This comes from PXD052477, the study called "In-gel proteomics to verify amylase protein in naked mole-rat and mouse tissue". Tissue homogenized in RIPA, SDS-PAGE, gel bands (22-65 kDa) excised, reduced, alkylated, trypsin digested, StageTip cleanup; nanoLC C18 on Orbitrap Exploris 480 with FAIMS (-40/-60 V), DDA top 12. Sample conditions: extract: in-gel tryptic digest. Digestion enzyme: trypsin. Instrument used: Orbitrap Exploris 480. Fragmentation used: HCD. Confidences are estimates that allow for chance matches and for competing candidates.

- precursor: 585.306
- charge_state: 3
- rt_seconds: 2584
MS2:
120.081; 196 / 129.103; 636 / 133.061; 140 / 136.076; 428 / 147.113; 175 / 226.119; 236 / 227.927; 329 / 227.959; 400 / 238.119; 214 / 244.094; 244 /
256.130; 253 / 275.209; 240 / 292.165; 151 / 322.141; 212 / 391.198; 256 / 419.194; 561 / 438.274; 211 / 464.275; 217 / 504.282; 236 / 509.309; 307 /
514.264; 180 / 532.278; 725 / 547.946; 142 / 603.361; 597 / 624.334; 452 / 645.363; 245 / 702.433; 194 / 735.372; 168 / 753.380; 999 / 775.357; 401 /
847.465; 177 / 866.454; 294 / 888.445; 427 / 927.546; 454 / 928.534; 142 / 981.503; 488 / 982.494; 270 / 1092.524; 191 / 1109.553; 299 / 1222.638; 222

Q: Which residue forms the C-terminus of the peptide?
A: K, lysine.

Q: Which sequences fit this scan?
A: IPSAYLQDIEDAYKK (high, 99%)

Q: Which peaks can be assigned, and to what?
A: y1 = 147.11 | y2 = 275.21 | y3 = 438.27 | y4 = 509.31 | y5 = 624.33 | y6 = 753.38 | y7 = 866.45 | y8 = 981.50 | y9 = 1109.55 | y10 = 1222.64 | b5 = 532.28 | b6 = 645.36 | b8 = 888.45 | y1-H2O = 129.10 | y6-H2O = 735.37 | y9-NH3 = 1092.52 | b5-H2O = 514.26 | a5 = 504.28 | PSA-H2O internal = 238.12 | QD internal = 244.09 | PSA internal = 256.13 | YK internal = 292.17 | SAY internal = 322.14 | PSAY internal = 419.19 | Y immonium = 136.08

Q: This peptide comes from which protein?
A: NADH dehydrogenase [ubiquinone] 1 alpha subcomplex subunit 10, mitochondrial (GW7_08787, G5BHI4, Heterocephalus glaber), residues 277 to 291 (other genes whose proteins hold it: 1).